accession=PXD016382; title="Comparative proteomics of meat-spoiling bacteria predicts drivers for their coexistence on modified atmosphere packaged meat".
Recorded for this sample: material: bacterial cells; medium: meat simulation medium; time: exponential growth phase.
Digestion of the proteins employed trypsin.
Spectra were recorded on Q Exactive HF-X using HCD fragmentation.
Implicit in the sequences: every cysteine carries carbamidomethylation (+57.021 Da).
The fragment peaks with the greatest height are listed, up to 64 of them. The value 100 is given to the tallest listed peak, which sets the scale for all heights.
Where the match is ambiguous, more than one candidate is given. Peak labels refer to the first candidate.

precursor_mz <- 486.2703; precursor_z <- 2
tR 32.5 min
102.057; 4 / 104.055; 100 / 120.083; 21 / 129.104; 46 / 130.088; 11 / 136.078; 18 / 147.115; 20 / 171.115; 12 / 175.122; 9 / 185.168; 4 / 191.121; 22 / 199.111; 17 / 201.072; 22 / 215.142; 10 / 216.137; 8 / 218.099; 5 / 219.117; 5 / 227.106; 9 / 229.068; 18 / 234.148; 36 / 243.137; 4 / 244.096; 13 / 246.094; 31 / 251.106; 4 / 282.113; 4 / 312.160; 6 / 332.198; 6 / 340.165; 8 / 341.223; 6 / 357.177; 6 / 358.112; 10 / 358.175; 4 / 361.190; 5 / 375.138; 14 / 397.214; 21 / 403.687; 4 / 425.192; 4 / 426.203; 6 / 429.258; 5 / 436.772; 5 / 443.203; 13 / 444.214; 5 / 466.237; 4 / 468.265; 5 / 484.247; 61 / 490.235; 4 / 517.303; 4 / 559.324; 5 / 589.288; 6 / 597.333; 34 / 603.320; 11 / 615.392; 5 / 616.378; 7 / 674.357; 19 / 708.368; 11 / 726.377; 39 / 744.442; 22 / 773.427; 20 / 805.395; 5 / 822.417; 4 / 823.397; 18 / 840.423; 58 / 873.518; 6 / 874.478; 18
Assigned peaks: y1 (175.122), y3 (361.190), y4 (490.235), y5 (603.320), y7 (773.427), y8 (874.478), b2 (199.111), a2 (171.115), Imm-E (102.057)
Proposed peptide: PTGIIEGER (prob. 90%)
Modified residues: none; Formula: C41H70N12O15; Error: +18.2 ppm; Matched intensity: 11%; Bonds covered: 6 of 8; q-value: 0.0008; Precursor neutral mass: 970.526 Da; Residues the ladder does not order: G3-I4, G7-E8